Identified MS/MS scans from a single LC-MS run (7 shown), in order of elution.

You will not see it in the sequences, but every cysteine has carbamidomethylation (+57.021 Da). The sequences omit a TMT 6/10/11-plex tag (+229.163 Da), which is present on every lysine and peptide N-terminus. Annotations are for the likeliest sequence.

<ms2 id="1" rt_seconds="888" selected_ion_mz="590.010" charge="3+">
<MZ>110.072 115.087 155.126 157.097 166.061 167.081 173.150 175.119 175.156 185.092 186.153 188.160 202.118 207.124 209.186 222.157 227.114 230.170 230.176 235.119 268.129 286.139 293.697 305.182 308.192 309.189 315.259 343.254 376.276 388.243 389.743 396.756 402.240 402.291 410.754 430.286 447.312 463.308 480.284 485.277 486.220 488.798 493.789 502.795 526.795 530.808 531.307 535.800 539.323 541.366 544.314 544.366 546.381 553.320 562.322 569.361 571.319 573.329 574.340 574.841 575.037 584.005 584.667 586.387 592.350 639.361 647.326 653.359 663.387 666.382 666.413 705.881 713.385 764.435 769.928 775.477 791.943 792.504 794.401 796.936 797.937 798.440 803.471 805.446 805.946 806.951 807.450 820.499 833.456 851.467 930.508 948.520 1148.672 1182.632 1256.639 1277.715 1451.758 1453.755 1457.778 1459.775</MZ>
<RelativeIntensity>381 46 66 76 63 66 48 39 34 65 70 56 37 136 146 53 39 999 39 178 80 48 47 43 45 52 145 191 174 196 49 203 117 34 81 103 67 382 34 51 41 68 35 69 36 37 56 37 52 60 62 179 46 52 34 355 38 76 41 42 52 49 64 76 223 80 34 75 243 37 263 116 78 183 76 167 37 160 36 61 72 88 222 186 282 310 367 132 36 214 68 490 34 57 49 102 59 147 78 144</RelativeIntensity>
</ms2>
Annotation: 230.17 [whole tag], 948.52 [y7], 463.31 [y2], 110.07 [Imm-H], 569.36 [b3-NH3], 666.41 [b4-NH3], 663.39 [y4], 592.35 [y3], 803.47 [b5-NH3], 851.47 [y6], 343.25 [b1], 764.44 [y5], 235.12 [internal PH], 376.28 [y1], 792.50 [a5], 315.26 [a1], 207.12 [internal PH-CO], 820.50 [b5], 402.24 [b5-NH3++], 430.29 [b2], 410.75 [b5++], 268.13 [internal PST-H2O], 713.39 [y11++], 157.10 [internal PS-CO], 586.39 [b3], 653.36 [b10++], 502.80 [b7++], 930.51 [y7-H2O], 167.08 [internal PS-H2O], 185.09 [internal PS], 544.31 [b8-H2O++], 1182.63 [y9], 553.32 [b8++], 584.01 [parent-H2O+++], 286.14 [internal PST], 293.70 [b3++], 486.22 [internal PSTAE], 574.34 [y3-H2O], 833.46 [y6-H2O], 493.79 [b7-H2O++], 402.29 [a2]
Top hit: ISRPHPSTAESK (high, 99%)
Calculated mass: 1767.0045 Da
Cleavages seen: 10 of 11

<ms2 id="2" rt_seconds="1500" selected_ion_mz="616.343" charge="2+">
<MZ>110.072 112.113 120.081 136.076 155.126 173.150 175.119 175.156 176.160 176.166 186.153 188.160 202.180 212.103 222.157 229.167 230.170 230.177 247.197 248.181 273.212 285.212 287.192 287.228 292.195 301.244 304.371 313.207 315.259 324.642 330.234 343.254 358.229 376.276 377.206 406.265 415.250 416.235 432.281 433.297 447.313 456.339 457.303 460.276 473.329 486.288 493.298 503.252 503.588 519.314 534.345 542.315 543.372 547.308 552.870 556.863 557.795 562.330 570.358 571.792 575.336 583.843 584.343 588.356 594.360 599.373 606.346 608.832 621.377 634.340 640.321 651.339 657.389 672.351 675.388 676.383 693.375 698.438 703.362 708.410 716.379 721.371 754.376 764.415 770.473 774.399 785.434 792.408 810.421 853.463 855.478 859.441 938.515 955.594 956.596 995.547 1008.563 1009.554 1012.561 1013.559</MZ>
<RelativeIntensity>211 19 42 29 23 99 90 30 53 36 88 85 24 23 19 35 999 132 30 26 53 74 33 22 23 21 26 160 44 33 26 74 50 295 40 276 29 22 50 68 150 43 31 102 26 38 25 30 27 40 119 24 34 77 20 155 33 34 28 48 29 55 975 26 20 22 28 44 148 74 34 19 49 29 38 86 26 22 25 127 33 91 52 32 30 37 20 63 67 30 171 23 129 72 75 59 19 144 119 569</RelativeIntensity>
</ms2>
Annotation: 230.17 [whole tag], 584.34 [parent-CH4SO++], 376.28 [y1], 855.48 [y6], 447.31 [y2], 621.38 [y4], 708.41 [y5], 534.35 [y3], 460.28 [b2-CH4SO], 721.37 [b5-CH4SO], 547.31 [b3-CH4SO], 634.34 [b4-CH4SO], 792.41 [b6-CH4SO], 120.08 [Imm-F], 377.21 [b1]
Top hit: M[Oxidation]FSSSAK (fairly high, 90%)
Calculated mass: 1230.6684 Da
Cleavages seen: 6 of 6

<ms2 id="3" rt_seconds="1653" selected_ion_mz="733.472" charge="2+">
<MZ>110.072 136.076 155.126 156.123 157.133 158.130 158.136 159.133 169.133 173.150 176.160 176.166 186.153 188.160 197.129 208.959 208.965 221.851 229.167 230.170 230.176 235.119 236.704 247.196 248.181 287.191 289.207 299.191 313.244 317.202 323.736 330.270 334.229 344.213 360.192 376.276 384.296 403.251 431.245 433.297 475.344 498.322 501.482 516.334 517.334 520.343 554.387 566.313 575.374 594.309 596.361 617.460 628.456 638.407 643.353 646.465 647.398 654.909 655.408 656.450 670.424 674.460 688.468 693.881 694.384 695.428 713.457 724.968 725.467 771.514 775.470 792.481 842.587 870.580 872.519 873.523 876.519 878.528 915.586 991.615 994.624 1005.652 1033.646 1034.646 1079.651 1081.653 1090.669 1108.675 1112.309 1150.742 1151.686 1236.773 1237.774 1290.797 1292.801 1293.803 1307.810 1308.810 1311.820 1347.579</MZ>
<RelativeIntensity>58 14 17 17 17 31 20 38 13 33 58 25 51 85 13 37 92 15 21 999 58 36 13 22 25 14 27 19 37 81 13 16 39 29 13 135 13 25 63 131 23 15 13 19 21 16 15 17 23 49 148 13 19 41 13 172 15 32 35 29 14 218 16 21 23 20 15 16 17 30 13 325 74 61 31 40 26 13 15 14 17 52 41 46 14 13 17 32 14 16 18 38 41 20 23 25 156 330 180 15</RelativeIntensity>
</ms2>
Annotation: 230.17 [whole tag], 792.48 [y5], 674.46 [b2], 646.47 [a2], 596.36 [y3], 376.28 [y1], 433.30 [y2], 317.20 [b1], 842.59 [a4], 870.58 [b4], 1005.65 [a5], 1034.65 [b5 iso1], 1033.65 [b5], 771.51 [b3], 656.45 [b2-H2O], 289.21 [a1], 575.37 [y6++], 695.43 [y4], 1090.67 [b6], 554.39 [internal KPV], 136.08 [Imm-Y], 360.19 [internal PVY]
Top hit: SKPVYGK (high, 99%)
Calculated mass: 1464.9273 Da
Cleavages seen: 6 of 6

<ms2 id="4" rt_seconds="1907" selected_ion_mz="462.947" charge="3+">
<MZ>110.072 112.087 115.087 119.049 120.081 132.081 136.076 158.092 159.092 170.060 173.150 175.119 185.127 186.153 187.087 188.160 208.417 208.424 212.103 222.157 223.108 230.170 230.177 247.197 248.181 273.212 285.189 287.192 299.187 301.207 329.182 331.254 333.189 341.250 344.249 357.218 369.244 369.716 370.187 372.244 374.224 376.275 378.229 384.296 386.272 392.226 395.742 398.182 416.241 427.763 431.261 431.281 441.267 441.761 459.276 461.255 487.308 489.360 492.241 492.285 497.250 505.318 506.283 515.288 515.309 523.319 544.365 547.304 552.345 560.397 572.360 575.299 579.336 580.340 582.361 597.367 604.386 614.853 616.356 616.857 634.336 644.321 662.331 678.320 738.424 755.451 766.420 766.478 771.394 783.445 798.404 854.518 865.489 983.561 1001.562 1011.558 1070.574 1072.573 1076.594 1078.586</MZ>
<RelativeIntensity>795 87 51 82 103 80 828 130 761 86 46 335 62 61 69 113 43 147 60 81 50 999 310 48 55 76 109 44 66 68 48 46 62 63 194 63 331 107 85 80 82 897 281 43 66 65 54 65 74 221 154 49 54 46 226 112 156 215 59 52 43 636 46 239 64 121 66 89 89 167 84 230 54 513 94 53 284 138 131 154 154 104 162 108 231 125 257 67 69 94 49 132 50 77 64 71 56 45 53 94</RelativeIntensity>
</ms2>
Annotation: 230.17 [whole tag], 376.28 [y1], 159.09 [Imm-W], 505.32 [y2], 580.34 [b4-NH3], 604.39 [y3], 766.42 [b5-NH3], 487.31 [y2-H2O], 755.45 [a5], 523.32 [b3-NH3], 783.45 [b5], 112.09 [Imm-R-NH3], 983.56 [a7], 1011.56 [b7], 299.19 [b4++], 386.27 [b1], 392.23 [b5++], 398.18 [internal PGGW], 1001.56 [y7], 212.10 [internal PGG], 597.37 [b4], 865.49 [b6-NH3], 441.76 [b6++], 506.28 [b7++], 497.25 [internal PGGWV]
Top hit: RPGGWVEK (high, 99%)
Calculated mass: 1385.8185 Da
Cleavages seen: 5 of 7

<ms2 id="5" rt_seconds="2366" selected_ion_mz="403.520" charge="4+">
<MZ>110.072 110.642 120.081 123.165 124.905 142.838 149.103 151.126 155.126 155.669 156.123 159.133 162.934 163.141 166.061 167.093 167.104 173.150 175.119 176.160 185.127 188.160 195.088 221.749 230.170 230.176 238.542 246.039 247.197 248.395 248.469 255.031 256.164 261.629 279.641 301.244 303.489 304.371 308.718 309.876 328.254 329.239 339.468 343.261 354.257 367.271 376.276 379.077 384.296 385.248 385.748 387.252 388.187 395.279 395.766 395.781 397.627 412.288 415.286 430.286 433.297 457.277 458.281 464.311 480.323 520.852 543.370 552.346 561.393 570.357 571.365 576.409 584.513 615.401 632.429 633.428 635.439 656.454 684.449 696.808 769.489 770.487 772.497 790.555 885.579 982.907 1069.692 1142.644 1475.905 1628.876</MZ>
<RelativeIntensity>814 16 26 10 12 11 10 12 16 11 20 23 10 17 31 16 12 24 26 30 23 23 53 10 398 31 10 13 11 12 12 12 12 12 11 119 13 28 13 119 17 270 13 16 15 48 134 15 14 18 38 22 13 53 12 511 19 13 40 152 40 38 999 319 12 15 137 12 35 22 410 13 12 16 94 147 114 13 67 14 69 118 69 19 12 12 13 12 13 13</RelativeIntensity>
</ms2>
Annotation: 458.28 [b2], 110.07 [Imm-H], 395.78 [y3++], 571.37 [b3], 230.17 [whole tag], 464.31 [y4++], 329.24 [b1], 430.29 [a2], 543.37 [a3], 376.28 [y1], 301.24 [a1], 309.88 [y4+++], 684.45 [b4], 195.09 [internal HG], 367.27 [y2++], 415.29 [internal GK], 790.56 [y3], 167.09 [internal HG-CO], 520.85 [y5++], 656.45 [a4], 552.35 [internal HGK]
Top hit: VELIHGKK (high, 99%)
Calculated mass: 1610.0488 Da
Cleavages seen: 7 of 7

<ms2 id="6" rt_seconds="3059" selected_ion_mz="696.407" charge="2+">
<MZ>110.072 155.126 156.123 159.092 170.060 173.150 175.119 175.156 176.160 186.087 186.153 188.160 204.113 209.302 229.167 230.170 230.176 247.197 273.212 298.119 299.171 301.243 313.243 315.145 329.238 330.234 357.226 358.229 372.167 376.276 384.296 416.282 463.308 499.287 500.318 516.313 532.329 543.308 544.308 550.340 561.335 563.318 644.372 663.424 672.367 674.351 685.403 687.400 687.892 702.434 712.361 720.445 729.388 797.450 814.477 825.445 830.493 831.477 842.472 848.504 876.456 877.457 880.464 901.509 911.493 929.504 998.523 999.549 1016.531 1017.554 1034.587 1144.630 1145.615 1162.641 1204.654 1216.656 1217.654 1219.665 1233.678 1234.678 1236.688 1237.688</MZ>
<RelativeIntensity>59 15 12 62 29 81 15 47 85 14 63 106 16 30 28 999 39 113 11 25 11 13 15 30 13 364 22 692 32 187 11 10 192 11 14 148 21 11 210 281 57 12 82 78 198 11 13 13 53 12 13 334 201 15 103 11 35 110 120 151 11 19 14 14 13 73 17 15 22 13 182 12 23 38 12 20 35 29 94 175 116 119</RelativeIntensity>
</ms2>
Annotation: 230.17 [whole tag], 358.23 [b1], 330.23 [a1], 720.45 [y5], 550.34 [y3], 544.31 [b2], 729.39 [b4], 672.37 [b3], 463.31 [y2], 376.28 [y1], 1034.59 [y7], 848.50 [y6], 516.31 [a2], 842.47 [b5], 831.48 [y6-NH3], 814.48 [a5], 644.37 [a3], 663.42 [y4], 929.50 [b6], 159.09 [Imm-W], 687.89 [parent-NH3++], 830.49 [y6-H2O], 372.17 [internal WQG], 315.15 [internal WQ], 1016.53 [b7], 532.33 [y3-H2O], 998.52 [b7-H2O], 901.51 [a6], 186.09 [internal QG], 911.49 [b6-H2O], 1017.55 [y7-NH3], 687.40 [parent-H2O++], 712.36 [b4-NH3], 702.43 [y5-H2O], 825.45 [b5-NH3], 299.17 [internal QGL]
Top hit: QWQGLSSK (high, 99%)
Calculated mass: 1390.7974 Da
Cleavages seen: 7 of 7

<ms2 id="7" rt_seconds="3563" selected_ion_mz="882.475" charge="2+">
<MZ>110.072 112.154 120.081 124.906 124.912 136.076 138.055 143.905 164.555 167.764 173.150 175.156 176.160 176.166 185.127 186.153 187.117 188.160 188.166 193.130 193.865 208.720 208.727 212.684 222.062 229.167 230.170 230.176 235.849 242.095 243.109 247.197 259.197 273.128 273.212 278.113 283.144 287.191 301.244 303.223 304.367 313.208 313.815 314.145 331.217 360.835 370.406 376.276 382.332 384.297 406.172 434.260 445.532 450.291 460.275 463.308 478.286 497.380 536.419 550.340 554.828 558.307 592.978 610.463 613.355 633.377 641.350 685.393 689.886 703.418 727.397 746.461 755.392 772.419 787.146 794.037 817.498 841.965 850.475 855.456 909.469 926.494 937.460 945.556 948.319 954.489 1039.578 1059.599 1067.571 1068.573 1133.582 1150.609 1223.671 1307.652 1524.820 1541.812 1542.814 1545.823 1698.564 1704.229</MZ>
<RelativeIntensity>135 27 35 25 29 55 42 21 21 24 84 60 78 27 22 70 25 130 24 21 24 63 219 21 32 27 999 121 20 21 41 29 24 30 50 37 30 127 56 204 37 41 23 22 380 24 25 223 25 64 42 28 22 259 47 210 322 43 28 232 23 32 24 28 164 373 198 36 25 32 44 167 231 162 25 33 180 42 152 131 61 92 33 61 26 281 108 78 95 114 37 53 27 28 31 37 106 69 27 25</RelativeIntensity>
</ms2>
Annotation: 230.17 [whole tag], 331.22 [b1], 633.38 [y4-CH4SO], 478.29 [b2], 954.49 [b6], 450.29 [a2], 550.34 [y3], 755.39 [b4], 376.28 [y1], 463.31 [y2], 303.22 [a1], 641.35 [b3], 817.50 [y6-CH4SO], 746.46 [y5-CH4SO], 613.36 [a3], 850.48 [parent-CH4SO++], 1068.57 [b7 iso1], 1039.58 [a7], 1067.57 [b7], 926.49 [a6], 1059.60 [y8-CH4SO], 945.56 [y7-CH4SO], 136.08 [Imm-Y], 1150.61 [b8-CH4SO], 460.28 [b2-H2O], 727.40 [a4], 406.17 [internal YNQ], 120.08 [Imm-F], 937.46 [b6-NH3], 314.15 [internal NQA]
Top hit: TFYNQAIM[Oxidation]SSK (high, 99%)
Calculated mass: 1762.9330 Da
Cleavages seen: 9 of 10

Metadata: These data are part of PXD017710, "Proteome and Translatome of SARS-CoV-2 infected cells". Sample from Homo sapiens. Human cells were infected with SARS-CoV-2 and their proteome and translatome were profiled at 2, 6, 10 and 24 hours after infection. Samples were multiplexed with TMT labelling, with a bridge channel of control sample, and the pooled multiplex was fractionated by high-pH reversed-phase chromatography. Experimental condition: run type: fraction series; material: cells; fraction: 7. Protease for the digest: trypsin. Fragmentation was carried out by HCD, with Q Exactive HF as the instrument.